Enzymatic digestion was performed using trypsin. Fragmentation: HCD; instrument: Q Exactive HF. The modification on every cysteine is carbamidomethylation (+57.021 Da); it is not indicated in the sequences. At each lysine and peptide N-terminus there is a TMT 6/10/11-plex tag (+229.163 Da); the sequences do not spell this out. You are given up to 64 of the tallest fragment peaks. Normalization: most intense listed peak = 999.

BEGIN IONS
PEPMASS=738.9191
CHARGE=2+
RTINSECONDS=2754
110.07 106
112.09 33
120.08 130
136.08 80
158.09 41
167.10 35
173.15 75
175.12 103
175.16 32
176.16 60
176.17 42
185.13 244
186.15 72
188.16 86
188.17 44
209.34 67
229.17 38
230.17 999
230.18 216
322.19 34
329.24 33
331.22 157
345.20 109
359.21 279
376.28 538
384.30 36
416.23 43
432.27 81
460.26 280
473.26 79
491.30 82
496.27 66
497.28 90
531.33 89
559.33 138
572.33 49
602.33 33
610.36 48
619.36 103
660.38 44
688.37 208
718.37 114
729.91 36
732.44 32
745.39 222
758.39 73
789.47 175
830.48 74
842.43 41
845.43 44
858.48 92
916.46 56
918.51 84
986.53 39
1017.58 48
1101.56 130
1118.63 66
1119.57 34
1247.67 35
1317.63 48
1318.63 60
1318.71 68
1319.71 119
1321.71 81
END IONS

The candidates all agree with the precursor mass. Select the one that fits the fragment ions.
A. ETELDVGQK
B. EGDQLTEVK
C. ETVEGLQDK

Chosen: C (ETVEGLQDK). Ion matches (b and y): 6 for A, 5 for B and 16 for C.

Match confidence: secure, 99%
Peak assignments: {"tag ion": 230.17, "a1": 331.22, "b1": 359.21, "y1": 376.28, "a2": 432.27, "b2": 460.26, "y2": 491.30, "a3": 531.33, "b3": 559.33, "y3-NH3": 602.33, "y3": 619.36, "a4": 660.38, "b4": 688.37, "precursor-H2O^2": 729.91, "y4": 732.44, "b5": 745.39, "y5": 789.47, "a6": 830.48, "b6": 858.48, "y6": 918.51, "b7": 986.53, "y7": 1017.58, "b8": 1101.56, "y8": 1118.63}